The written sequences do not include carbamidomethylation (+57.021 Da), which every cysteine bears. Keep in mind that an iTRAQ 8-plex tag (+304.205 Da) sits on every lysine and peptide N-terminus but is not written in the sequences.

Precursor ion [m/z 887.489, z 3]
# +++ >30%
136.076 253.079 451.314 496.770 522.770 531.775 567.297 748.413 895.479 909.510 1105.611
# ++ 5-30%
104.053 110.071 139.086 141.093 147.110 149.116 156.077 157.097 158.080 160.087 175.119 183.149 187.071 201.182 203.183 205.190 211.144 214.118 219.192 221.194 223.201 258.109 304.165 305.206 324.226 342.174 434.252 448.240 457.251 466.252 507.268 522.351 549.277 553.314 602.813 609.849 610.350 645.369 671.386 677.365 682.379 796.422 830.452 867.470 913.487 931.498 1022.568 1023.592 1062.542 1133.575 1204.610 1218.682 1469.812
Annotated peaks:
  136.076 immonium Y
  258.109 AGE internal
  324.226 PII internal
  451.314 y(1)
  507.268 b(2)
  522.351 y(2)
  677.365 b(4)
  682.379 y(3)
  748.413 b(5)
  796.422 y(4)
  895.479 b(6)
  909.510 y(5)
  1105.611 b(8)
  1218.682 b(9)
Suggested sequence: SDLGAFPIIAGEYIINCAK (very high, 99%)
Modifications: only the fixed ones
Calculated mass: 2659.4505 Da
Bond coverage: 11 of 18
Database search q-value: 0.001
From protein: Cathepsin D-like protein (C7M84_021052, A0A423SAG9)
Specificity: one end was not made by the enzyme

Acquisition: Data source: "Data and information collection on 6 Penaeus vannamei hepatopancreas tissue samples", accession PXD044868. The sample under study is from Penaeus vannamei. Sample conditions: material: hepatopancreas; treatment: white spot syndrome virus infection; time: 12 h post infection. Proteins were subjected to digestion with trypsin. MS instrument: Q Exactive HF.